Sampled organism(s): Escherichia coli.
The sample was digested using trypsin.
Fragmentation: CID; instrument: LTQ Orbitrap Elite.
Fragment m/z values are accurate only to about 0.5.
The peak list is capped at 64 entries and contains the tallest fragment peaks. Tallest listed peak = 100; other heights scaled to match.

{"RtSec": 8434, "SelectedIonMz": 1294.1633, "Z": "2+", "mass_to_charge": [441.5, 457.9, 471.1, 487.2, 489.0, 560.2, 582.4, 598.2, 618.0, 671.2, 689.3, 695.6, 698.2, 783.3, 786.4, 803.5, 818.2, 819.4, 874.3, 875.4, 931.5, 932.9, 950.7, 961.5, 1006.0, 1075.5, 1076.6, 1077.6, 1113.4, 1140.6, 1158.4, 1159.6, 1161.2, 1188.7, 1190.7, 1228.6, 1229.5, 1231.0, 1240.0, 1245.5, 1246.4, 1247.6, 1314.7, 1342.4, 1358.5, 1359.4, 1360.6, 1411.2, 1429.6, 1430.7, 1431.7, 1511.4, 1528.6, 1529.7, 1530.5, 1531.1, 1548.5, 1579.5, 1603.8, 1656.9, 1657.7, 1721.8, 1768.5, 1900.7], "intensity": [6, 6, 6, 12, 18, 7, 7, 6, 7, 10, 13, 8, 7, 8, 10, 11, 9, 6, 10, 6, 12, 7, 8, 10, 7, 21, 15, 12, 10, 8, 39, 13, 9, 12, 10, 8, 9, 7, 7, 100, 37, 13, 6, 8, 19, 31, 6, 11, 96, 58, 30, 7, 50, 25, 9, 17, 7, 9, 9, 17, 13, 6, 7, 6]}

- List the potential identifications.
  (pyro)-QAFDDEELKVALGLNSANSINISR, almost certain

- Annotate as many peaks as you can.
  y12 1245.5 | y14 1429.6 | y14 iso1 1430.7 | y15 1528.6 | b10 1158.4 | y12 iso1 1246.4 | y15 iso1 1529.7 | y10 1075.5 | y13 1358.5 | y4 489.0 | y16 1656.9 | y10 iso1 1076.6 | y6 or b6 689.3 | y16 iso1 1657.7 | b10 iso1 1159.6 | y11 1188.7 | b8 931.5 | y7 803.5 | b6-H2O or y6-H2O 671.2 | y9 961.5 | y7-NH3 786.4 | y8 874.3 | b7 818.2 | b11 1229.5 | y12-NH3 1228.6 | b12 1342.4 | b10-H2O 1140.6 | b5 560.2 | y4-H2O 471.1 | y8 iso1 875.4